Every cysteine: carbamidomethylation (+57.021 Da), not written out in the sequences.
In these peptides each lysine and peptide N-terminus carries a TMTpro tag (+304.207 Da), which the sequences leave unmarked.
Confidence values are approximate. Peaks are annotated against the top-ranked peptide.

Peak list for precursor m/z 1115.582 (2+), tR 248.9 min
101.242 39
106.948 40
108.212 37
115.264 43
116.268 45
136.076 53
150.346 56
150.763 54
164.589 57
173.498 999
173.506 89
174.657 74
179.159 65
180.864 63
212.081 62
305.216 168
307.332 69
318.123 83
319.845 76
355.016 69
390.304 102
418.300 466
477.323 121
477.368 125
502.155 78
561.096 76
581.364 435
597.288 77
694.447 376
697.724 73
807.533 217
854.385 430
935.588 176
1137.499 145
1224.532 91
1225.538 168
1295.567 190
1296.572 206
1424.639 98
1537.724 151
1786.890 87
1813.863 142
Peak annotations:
597.288 → y4
854.385 → y7 +AGE
1137.499 → y10 +PAD
1224.532 → y11 +S
1295.567 → y12 +A
418.300 → b1 +L
581.364 → b2 +Y
694.447 → b3 +I
807.533 → b4 +L
935.588 → b5 +Q
318.123 → y2-NH3
390.304 → a1
136.076 → imm(Y)
305.216 → whole tag
1296.572 → y12 iso1
Top hit: LYILQASPADAGEYVCR
Match confidence: 99%
Lower-ranked matches: n/a
Chemical formula: C93[13C]7H157N23[15N]2O30S; Intensity explained: 51%; Backbone bonds with an ion: 9 of 16; Organism: Mus musculus; Precursor neutral mass: 2229.149 Da

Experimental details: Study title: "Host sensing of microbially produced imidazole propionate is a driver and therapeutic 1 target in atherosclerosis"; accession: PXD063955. The sample material stems from Mus musculus. Digestion protease: trypsin. Instrument used: Orbitrap Fusion. Fragmentation used: HCD.